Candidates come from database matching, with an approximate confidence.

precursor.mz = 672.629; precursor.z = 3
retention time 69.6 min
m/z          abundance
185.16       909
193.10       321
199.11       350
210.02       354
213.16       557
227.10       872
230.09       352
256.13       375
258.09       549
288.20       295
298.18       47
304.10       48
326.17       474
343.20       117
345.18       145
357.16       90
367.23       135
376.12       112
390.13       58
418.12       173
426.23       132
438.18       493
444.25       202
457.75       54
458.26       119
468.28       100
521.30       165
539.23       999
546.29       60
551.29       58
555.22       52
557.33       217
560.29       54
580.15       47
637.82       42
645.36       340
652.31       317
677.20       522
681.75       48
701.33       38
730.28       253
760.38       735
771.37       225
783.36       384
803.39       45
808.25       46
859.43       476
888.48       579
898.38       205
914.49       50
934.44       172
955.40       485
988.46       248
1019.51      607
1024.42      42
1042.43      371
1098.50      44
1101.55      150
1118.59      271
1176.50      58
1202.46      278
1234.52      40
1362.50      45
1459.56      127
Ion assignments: y3 at 438.18, y4 at 539.23, y5 at 652.31, y6 at 783.36, y7 at 898.38, y8 at 955.40, y9 at 1042.43, y10 at 1202.46, y11 at 1362.50, y11²⁺ at 681.75, y12 at 1459.56, y12²⁺ at 730.28, b2 at 213.16, b6 at 557.33, y9-H2O at 1024.42, b4-H2O at 367.23, b5-H2O at 468.28, a2 at 185.16, int. GDM at 304.10, int. ATTA at 345.18, int. PC(+57.02)C(+57.02) at 418.12, int. PC(+57.02)C(+57.02)SGD at 677.20
Sequence: IVATTAPC(+57.02)C(+57.02)SGDMITC(+57.02)MK (confidence 0.99)
Mods: carbamidomethylation on C8, carbamidomethylation on C9 and carbamidomethylation on C16
Chemical formula: C80H138N22O28S5
Monoisotopic mass: 2014.8654 Da
Observed mass: 2014.865 Da

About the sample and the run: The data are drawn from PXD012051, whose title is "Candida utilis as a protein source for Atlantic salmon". The origin of the sample is Salmo salar. Proteins were proteolysed with trypsin. MS used: Q Exactive.